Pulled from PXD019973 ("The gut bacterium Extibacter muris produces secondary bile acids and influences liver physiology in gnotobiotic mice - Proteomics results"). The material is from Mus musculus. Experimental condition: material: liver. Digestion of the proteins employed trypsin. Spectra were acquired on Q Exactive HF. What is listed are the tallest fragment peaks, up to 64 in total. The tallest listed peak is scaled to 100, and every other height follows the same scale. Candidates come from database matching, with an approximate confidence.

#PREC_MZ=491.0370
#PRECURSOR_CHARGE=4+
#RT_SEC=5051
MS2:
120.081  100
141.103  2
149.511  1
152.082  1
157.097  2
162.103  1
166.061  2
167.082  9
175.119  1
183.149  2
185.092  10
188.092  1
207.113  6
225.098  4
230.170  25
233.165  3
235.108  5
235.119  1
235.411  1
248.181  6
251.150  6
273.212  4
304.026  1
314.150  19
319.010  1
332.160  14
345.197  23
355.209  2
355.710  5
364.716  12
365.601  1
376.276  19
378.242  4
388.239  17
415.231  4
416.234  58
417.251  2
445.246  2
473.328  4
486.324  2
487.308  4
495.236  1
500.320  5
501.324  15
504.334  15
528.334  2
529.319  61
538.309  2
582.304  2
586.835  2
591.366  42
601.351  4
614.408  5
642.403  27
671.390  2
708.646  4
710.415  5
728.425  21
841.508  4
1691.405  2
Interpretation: [TMT6plex]-DAILFPSFIHSQK[TMT6plex] (low); alternatively [TMT6plex]-DALLFPSFIHSQK[TMT6plex] (low)
Mass alone cannot separate the I and L versions.
Explained peaks for the leading candidate:
y1: 376.276
y2: 504.334
y3: 591.366
y4: 728.425
y4^2: 364.716
y5: 841.508
y7^2: 538.309
y8^2: 586.835
b1: 345.197
b2: 416.234
b3: 529.319
b4: 642.403
y2-H2O: 486.324
y2-NH3: 487.308
y4-H2O: 710.415
y4-H2O^2: 355.710
a2: 388.239
a3: 501.324
a4: 614.408
int PS-CO: 157.097
int PS-H2O: 167.082
int PS: 185.092
int SF-CO: 207.113
int HS: 225.098
int SF: 235.108
int IH: 251.150
int FPS-H2O: 314.150
int FPS: 332.160
int LFPS: 445.246
int PSFIH: 582.304
imm(F): 120.081
tag ion: 230.170